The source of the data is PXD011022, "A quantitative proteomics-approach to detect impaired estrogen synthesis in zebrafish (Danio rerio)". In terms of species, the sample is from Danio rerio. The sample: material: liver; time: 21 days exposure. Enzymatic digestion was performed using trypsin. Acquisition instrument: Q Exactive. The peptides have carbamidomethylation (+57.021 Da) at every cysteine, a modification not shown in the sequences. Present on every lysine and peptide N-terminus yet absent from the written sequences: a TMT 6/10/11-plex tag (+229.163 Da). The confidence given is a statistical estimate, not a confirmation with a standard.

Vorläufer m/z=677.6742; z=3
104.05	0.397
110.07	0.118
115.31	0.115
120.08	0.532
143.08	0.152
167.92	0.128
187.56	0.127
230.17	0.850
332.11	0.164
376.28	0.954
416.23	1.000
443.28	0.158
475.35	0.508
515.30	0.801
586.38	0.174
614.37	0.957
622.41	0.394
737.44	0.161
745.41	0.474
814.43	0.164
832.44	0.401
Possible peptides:
1. ADVVMSMDSEDFVK	0.99
Mods: only the fixed ones
Molecular formula: C82[13C]8H145N17[15N]2O29S2
Calculated monoisotopic mass: 2030.0106 Da
Cleavages seen: 9 of 13
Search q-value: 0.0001
Protein match: Hydroxysteroid dehydrogenase-like protein 2 (hsdl2, Q6P5L8)
Taxon: Danio rerio
Residues the ladder does not order: A1-D2, M7-E10
Fragment assignments: 104.05 -> immonium M; 120.08 -> immonium F; 230.17 -> tag ion; 332.11 -> internal DSE; 376.28 -> y(1); 416.23 -> b(2); 475.35 -> y(2); 515.30 -> b(3); 586.38 -> a(4); 614.37 -> b(4); 622.41 -> y(3); 737.44 -> y(4); 745.41 -> b(5); 814.43 -> b(6)-H2O; 832.44 -> b(6)